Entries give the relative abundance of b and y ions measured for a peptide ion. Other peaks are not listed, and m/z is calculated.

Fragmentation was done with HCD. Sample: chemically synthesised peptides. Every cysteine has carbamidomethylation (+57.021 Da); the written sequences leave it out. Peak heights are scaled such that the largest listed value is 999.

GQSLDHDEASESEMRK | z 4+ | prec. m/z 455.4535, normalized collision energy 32
147.113	140	y1
186.087	440	b2
217.631	80	y3^2
273.119	40	b3
282.152	50	y4^2
303.214	100	y2
325.668	470	y5^2
390.189	90	y6^2
433.705	200	y7^2
434.254	549	y3
440.195	130	y11^3
469.224	90	y8^2
478.537	270	y12^3
516.232	110	y13^3
533.745	60	y9^2
563.297	380	y4
591.259	170	y10^2
650.329	999	y5
659.788	250	y11^2
717.302	290	y12^2
753.316	40	b7
779.372	330	y6
866.404	260	y7
937.441	80	y8
1066.483	30	y9
1181.510	80	y10

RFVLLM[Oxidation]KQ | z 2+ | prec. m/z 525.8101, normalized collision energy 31
147.076	579	y1
275.171	480	y2
304.177	40	b2
315.210	40	b5^2
388.728	60	b6^2
403.245	150	b3
422.207	180	y3
452.775	60	b7^2
516.329	360	b4
535.291	90	y4
629.413	749	b5
648.375	30	y5
776.449	999	b6
904.544	400	b7

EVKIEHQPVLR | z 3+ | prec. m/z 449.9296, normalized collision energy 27
175.119	80	y1
229.118	20	b2
242.666	150	y4^2
288.203	60	y2
375.224	60	y6^2
387.271	50	y3
432.732	70	b7^2
439.746	30	y7^2
484.324	999	y4
496.288	100	y8^2
560.335	220	y9^2
609.870	20	y10^2
612.383	110	y5
736.399	90	b6
749.442	20	y6
864.457	20	b7
878.484	20	y7

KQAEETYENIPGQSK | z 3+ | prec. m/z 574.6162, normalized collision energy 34
147.113	20	y1
234.145	70	y2
257.161	20	b2
258.642	140	y5^2
328.198	20	b3
362.203	30	y3
419.225	140	y4
457.241	30	b4
516.278	999	y5
586.283	70	b5
629.362	40	y6
687.331	160	b6
743.405	70	y7
850.394	130	b7
872.447	30	y8
979.437	100	b8
1093.480	180	b9

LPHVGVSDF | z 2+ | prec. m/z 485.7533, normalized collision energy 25
166.086	999	y1
281.113	340	y2
348.203	70	b3
368.145	90	y3
403.214	280	b8^2
429.211	20	y8^2
447.271	100	b4
504.293	60	b5
603.361	350	b6
623.304	20	y6
690.393	240	b7
760.362	20	y7
805.420	779	b8
857.415	170	y8